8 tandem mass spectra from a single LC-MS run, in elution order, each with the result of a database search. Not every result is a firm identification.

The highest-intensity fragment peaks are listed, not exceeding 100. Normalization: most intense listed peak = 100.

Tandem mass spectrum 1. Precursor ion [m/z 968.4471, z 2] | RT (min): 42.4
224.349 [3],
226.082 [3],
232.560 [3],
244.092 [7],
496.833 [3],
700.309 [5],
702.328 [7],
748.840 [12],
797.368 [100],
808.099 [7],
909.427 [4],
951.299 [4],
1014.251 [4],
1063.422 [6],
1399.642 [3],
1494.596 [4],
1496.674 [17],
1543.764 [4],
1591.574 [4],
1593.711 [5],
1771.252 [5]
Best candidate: ENVPPGPE[Methyl]AC[Carbamidomethyl]SVHQEGSK, 0.20; or ENVPPGPEAC[Carbamidomethyl]SVHQE[Methyl]GSK, 0.15
The fragments leave the site open.
Peaks accounted for, assuming the first:
| m/z | ion |
|---|---|
| 797.368 | y15^2 |
| 1496.674 | y14 |
| 748.840 | y14^2 |
| 244.092 | b2 |
| 700.309 | y13^2 |
| 1593.711 | y15 |
| 226.082 | b2-18 |

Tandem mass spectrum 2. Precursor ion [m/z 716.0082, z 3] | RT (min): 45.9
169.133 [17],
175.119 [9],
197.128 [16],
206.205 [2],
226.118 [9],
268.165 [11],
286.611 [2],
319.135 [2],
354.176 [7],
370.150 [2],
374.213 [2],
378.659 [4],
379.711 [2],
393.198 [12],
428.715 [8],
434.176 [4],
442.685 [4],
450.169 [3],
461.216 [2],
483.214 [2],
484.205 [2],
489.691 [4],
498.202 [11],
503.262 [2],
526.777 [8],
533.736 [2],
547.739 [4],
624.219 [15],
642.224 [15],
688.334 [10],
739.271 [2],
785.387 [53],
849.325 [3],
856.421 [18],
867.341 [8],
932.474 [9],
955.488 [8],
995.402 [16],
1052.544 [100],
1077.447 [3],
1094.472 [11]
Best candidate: E[Methyl]SHNC[Carbamidomethyl]PQQVPVAPGQEAQR, 0.85
Peaks accounted for:
| m/z | ion |
|---|---|
| 1052.544 | y10 |
| 785.387 | y7 |
| 856.421 | y8 |
| 169.133 | internal-VP-28 |
| 995.402 | b8 |
| 197.128 | internal-VP |
| 642.224 | b5 |
| 624.219 | b5-18 |
| 393.198 | y7^2 |
| 498.202 | b8^2 |
| 1094.472 | b9 |
| 268.165 | internal-PVA |
| 688.334 | y6 |
| 175.119 | y1 |
| 226.118 | internal-PQ |
| 428.715 | y8^2 |
| 526.777 | y10^2 |
| 867.341 | b7 |
| 955.488 | y9 |
| 354.176 | internal-PQQ |
| 434.176 | b7^2 |
| 489.691 | b8-17^2 |
| 547.739 | b9^2 |
| 1077.447 | b9-17 |
| 849.325 | b7-18 |
| 739.271 | b6 |
| 370.150 | b6^2 |
| 503.262 | y4 |
| 374.213 | y3 |

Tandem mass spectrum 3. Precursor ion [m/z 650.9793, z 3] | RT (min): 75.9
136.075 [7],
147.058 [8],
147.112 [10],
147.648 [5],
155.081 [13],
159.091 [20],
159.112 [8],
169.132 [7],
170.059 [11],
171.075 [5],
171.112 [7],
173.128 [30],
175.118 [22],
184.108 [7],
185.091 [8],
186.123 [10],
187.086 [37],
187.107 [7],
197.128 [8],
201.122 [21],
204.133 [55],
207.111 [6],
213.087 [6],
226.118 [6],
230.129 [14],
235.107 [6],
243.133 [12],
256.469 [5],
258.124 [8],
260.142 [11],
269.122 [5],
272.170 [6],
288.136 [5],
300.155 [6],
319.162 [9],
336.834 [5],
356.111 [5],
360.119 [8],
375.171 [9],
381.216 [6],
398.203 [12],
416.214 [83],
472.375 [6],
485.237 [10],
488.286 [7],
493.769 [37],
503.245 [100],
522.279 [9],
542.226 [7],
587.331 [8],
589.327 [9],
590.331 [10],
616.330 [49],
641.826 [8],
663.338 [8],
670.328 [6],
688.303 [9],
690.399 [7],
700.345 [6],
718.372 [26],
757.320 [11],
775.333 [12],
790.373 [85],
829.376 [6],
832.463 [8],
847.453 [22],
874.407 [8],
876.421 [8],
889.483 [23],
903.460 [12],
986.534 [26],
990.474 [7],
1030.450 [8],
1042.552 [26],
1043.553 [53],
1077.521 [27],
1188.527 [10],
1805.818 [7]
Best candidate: WKGDNSSVSSLC[Propionamide]ISPDGK, 0.75
Peaks accounted for:
| m/z | ion |
|---|---|
| 503.245 | y5 |
| 790.373 | y7 |
| 416.214 | y4 |
| 204.133 | y2 |
| 616.330 | y6 |
| 173.128 | internal-SL-28 |
| 1077.521 | y10 |
| 201.122 | internal-SL |
| 159.091 | W immonium |
| 903.460 | y8 |
| 775.333 | b7 |
| 398.203 | y4-18 |
| 260.142 | internal-LC[Propionamide]-28 |
| 757.320 | b7-18 |
| 485.237 | y5-18 |
| 147.112 | y1 |
| 186.123 | y2-18 |
| 319.162 | y3 |
| 375.171 | internal-SLC[Propionamide] |
| 688.303 | b6 |
| 1030.450 | b10-18 |
| 874.407 | b8 |
| 185.091 | internal-SP |
| 187.107 | y2-17 |
| 213.087 | internal-PD |
| 300.155 | y6-17^2 |
| 288.136 | internal-LC[Propionamide] |

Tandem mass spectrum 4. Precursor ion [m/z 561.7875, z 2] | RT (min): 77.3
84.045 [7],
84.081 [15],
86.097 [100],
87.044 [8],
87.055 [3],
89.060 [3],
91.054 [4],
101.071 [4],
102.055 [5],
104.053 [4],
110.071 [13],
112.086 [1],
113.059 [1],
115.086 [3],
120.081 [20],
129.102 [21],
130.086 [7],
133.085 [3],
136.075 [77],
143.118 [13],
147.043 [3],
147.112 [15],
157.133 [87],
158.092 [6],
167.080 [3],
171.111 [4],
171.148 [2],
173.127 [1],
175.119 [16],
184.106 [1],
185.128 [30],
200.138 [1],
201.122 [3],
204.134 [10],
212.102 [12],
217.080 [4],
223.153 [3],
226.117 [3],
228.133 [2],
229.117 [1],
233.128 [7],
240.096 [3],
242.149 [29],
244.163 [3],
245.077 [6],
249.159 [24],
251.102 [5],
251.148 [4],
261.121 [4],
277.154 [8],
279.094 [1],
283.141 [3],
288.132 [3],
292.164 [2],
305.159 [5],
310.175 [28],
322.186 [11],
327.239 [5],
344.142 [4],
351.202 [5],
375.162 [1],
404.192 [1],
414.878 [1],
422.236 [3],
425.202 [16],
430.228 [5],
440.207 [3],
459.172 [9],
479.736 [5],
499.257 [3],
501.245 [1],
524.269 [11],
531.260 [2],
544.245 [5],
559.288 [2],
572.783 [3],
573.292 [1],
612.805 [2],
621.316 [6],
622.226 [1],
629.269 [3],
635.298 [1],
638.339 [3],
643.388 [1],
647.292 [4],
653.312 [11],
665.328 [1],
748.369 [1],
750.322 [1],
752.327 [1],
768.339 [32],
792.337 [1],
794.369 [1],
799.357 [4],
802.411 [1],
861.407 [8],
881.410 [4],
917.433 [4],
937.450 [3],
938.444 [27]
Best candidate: ALGLN[Deamidated]EVDYK, 0.99
Peaks accounted for:
| m/z | ion |
|---|---|
| 86.097 | L/I immonium |
| 157.133 | a2 |
| 136.075 | Y immonium |
| 768.339 | y6 |
| 185.128 | b2 |
| 242.149 | b3 |
| 310.175 | y2 |
| 938.444 | y8 |
| 129.102 | y1-18 |
| 425.202 | y3 |
| 147.112 | y1 |
| 84.081 | K-17 immonium |
| 143.118 | internal-LG-28 |
| 524.269 | y4 |
| 653.312 | y5 |
| 459.172 | internal-N[Deamidated]EVD |
| 84.045 | E-18 immonium |
| 130.086 | y1-17 |
| 245.077 | internal-N[Deamidated]E |
| 102.055 | E immonium |
| 251.102 | internal-DY-28 |
| 171.111 | internal-LG |
| 344.142 | internal-N[Deamidated]EV |
| 217.080 | internal-N[Deamidated]E-28 |
| 201.122 | internal-LN[Deamidated]-28 |
| 292.164 | y2-18 |
| 229.117 | internal-LN[Deamidated] |
| 279.094 | internal-DY |
| 635.298 | y5-18 |
| 750.322 | y6-18 |

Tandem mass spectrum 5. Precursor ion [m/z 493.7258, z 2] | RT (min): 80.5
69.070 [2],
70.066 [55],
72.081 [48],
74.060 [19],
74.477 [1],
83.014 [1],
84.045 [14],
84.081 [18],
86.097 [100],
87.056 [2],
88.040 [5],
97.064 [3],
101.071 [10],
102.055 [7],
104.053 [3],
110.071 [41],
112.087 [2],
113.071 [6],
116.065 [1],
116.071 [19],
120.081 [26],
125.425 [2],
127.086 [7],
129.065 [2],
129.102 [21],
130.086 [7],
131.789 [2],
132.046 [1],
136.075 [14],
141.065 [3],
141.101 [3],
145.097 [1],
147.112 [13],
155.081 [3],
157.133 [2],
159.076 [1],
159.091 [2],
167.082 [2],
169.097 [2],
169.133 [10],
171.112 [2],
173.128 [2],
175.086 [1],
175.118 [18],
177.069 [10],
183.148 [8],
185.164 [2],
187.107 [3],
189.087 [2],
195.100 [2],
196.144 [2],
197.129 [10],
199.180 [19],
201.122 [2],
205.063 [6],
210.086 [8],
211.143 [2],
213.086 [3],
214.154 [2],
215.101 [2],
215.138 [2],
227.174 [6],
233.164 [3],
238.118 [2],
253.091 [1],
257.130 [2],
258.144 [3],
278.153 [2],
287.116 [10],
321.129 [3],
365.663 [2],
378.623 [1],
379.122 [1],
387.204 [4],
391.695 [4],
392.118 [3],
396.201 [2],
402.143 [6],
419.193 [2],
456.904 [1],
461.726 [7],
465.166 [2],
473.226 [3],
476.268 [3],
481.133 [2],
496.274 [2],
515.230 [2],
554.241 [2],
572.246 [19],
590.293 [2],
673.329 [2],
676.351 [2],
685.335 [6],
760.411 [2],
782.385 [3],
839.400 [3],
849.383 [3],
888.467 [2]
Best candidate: M[Oxidation]GPLGLDHM, 0.95
Peaks accounted for:
| m/z | ion |
|---|---|
| 86.097 | L/I immonium |
| 70.066 | P immonium |
| 110.071 | H immonium |
| 572.246 | y5 |
| 177.069 | a2 |
| 287.116 | y2 |
| 461.726 | precursor-64^2 |
| 205.063 | b2 |
| 685.335 | y6 |
| 402.143 | y3 |
| 88.040 | D immonium |
| 391.695 | y7^2 |
| 839.400 | y8 |
| 104.053 | M immonium |
| 782.385 | y7 |
| 141.065 | b2-64 |
| 554.241 | y5-18 |
| 419.193 | b8^2 |
| 515.230 | y4 |
| 496.274 | internal-PLGLD |
| 238.118 | b3-64 |
| 132.046 | y1-18 |

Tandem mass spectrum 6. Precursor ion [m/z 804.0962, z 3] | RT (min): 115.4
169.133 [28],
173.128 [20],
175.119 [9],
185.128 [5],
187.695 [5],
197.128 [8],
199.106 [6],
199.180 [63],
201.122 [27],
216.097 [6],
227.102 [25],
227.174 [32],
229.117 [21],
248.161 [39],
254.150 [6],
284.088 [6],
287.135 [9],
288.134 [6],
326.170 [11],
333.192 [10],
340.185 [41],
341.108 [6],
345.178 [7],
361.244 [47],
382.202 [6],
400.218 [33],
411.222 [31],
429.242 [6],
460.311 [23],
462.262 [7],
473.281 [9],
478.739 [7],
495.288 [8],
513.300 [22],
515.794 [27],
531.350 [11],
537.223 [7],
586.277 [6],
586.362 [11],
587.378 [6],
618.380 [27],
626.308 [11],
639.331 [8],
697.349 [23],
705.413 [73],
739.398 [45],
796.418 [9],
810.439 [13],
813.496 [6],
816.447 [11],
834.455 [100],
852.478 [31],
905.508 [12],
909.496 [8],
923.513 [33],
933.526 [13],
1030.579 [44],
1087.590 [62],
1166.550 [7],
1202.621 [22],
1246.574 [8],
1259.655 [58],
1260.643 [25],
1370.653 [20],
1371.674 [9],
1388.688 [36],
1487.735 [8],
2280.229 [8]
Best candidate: IITGGAPELAVEGN[Deamidated]GPVESSAVLTK, 0.99
Peaks accounted for:
| m/z | ion |
|---|---|
| 834.455 | y8 |
| 705.413 | y7 |
| 199.180 | a2 |
| 1087.590 | y11 |
| 1259.655 | y13 |
| 361.244 | y3 |
| 739.398 | b8 |
| 1030.579 | y10 |
| 340.185 | internal-PEL |
| 248.161 | y2 |
| 1388.688 | y14 |
| 923.513 | b10 |
| 227.174 | b2 |
| 852.478 | b9 |
| 411.222 | internal-APEL |
| 169.133 | internal-PV-28 |
| 201.122 | internal-VE-28 |
| 515.794 | y10^2 |
| 618.380 | y6 |
| 227.102 | internal-PE |
| 460.311 | y4 |
| 1202.621 | y12 |
| 513.300 | b6 |
| 229.117 | internal-VE |
| 933.526 | y9 |
| 905.508 | b10-18 |
| 531.350 | y5 |
| 816.447 | y8-18 |
| 326.170 | internal-PVE |
| 287.135 | internal-TGGA |
| 1371.674 | y14-17 |
| 495.288 | b6-18 |
| 639.331 | internal-PELAVE |
| 197.128 | internal-PV |
| 1487.735 | y15 |
| 345.178 | internal-SSAV |
| 254.150 | internal-GPV |
| 199.106 | internal-PE-28 |
| 216.097 | internal-TGG |
| 185.128 | internal-LA |

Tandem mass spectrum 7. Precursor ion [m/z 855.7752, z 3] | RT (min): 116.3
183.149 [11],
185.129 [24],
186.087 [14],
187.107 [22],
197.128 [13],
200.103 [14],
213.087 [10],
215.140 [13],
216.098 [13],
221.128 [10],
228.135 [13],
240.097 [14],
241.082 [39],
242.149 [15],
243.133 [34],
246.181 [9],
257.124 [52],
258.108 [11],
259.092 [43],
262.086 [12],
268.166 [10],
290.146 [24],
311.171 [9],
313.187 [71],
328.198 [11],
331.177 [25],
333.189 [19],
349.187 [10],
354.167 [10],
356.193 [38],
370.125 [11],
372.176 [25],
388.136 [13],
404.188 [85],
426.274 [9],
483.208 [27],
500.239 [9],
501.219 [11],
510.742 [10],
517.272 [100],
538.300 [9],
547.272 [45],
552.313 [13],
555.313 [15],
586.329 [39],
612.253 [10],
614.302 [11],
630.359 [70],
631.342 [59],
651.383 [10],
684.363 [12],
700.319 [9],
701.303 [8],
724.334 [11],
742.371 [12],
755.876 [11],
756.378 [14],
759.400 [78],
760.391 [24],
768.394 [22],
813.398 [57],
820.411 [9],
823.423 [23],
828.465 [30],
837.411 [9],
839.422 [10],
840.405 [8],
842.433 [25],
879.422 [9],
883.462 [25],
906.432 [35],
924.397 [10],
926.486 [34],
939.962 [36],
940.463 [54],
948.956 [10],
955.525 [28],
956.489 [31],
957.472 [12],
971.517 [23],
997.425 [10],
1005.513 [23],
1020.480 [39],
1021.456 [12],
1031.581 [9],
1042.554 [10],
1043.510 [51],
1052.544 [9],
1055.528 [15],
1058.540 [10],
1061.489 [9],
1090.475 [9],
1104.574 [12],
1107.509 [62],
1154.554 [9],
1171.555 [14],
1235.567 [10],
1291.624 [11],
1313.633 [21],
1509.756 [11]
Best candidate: AGQVVTIWASGAGATHSPPTDLVW[Oxidation]K, 0.35
Peaks accounted for:
| m/z | ion |
|---|---|
| 759.400 | y6-18 |
| 940.463 | y18-17^2 |
| 257.124 | b3 |
| 356.193 | b4 |
| 939.962 | y18-18^2 |
| 331.177 | y2-18 |
| 760.391 | y6-17 |
| 971.517 | y8 |
| 1005.513 | y19^2 |
| 240.097 | b3-17 |
| 684.363 | y12^2 |
| 328.198 | a4 |
| 948.956 | y18^2 |
| 651.383 | b7-18 |
| 1058.540 | y9 |
| 349.187 | y2 |
| 1052.544 | b11-18 |
| 820.411 | y16^2 |
| 538.300 | b6-18 |
| 837.411 | b18-18^2 |

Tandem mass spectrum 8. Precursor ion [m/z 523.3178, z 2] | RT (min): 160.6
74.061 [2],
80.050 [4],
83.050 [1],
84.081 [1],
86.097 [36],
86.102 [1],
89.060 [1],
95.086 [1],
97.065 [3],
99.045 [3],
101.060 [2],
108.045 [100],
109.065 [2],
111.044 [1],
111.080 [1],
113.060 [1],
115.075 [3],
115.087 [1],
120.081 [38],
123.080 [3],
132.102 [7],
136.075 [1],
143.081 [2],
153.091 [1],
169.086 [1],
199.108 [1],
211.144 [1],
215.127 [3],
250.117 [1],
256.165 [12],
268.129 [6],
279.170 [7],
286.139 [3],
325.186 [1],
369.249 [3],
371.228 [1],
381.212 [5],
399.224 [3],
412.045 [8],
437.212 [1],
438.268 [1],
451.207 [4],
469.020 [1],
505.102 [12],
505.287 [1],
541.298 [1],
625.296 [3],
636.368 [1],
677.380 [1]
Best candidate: AAILPTSIFL, 0.60
Peaks accounted for:
| m/z | ion |
|---|---|
| 120.081 | F immonium |
| 86.097 | L/I immonium |
| 256.165 | b3 |
| 279.170 | y2 |
| 132.102 | y1 |
| 268.129 | internal-PTS-18 |
| 286.139 | internal-PTS |
| 399.224 | internal-LPTS |
| 369.249 | b4 |
| 74.061 | T immonium |
| 143.081 | b2 |
| 115.087 | a2 |
| 677.380 | y6 |
| 636.368 | b7-18 |

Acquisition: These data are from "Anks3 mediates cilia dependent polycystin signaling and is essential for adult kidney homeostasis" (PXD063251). Species of origin: Mus musculus. The study asks how Anks3 mediates cilia-dependent polycystin signaling in the kidney. Anks3 was immunoprecipitated from primary kidney cell cultures of an inducible Pkd1 conditional mouse line, with (Pkd1 knockout) or without (wild type) in vitro doxycycline induction, three mice each. The Anks3 interactors and phosphorylation changes were compared by label-free proteomics. Sample conditions: strain: Pkd1 flox/flox; Pax8rtTA; TetOCre; material: primary kidney cell culture; extract: anti-Anks3 immunoprecipitate, 75 kDa gel band. The digest was prepared with trypsin. Measured on Q Exactive Plus.